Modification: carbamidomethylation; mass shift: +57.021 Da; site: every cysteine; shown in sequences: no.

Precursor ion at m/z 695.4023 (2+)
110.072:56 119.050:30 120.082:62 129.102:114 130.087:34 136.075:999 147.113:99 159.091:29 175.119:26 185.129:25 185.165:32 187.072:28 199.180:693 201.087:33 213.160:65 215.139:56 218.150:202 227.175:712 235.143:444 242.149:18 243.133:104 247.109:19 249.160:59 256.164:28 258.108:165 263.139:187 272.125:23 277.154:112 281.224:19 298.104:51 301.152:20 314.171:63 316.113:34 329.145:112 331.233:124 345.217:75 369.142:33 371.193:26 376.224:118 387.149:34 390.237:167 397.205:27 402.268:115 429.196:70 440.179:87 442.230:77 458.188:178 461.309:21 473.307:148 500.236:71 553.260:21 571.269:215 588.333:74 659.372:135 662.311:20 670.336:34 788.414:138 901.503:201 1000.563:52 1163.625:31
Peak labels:
mz,ion
147.11,y1
218.15,y2
331.23,y3
402.27,y4
473.31,y5
588.33,y6
659.37,y7
788.41,y8
901.50,y9
1000.56,y10
1163.63,y11
227.18,b2
390.24,b3
129.10,y1-H2O
130.09,y1-NH3
199.18,a2
185.13,int AI
185.17,int VL-CO
187.07,int AD
201.09,int EA
213.16,int VL
215.14,int LE-CO
235.14,int YV-CO
243.13,int LE
249.16,int LY-CO
256.16,int AAI
258.11,int ADA
263.14,int YV
277.15,int LY
298.10,int EAD-H2O
314.17,int LEA
316.11,int EAD
329.15,int ADAA
371.19,int DAAI
376.22,int LYV
387.15,int EADA
429.20,int LEAD
136.08,imm(Y)
Candidates, best first:
#1 LLYVLEADAAIAK: high
Modifications: none | Chemical formula: C65H108N14O19 | Monoisotopic mass: 1388.7915 Da | Mass error: -1.1 ppm | Share of listed intensity explained: 84% | Backbone bonds with an ion: 11 of 12 | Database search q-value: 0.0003 | Protein: Periplakin (PPL, O60437) | Position in protein: 81-93 | Observed mass: 1388.790 Da | Stretches of unproven order: none

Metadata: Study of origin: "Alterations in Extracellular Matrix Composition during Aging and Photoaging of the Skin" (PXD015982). The sample comes from Homo sapiens. Cryo-milled skin was extracted step-wise into a cellular fraction (NaCl/CHAPS), a soluble ECM fraction (chaotrope) and an insoluble ECM fraction (CNBr digest). Each fraction was digested by FASP with trypsin and analysed by nanoLC C18 120-min gradient on an LTQ Orbitrap Velos with top-20 CID. Recorded for this sample: material: skin, inner arm (sun-protected). Proteins were proteolysed with trypsin. What were the spectra measured on? LTQ Orbitrap Velos.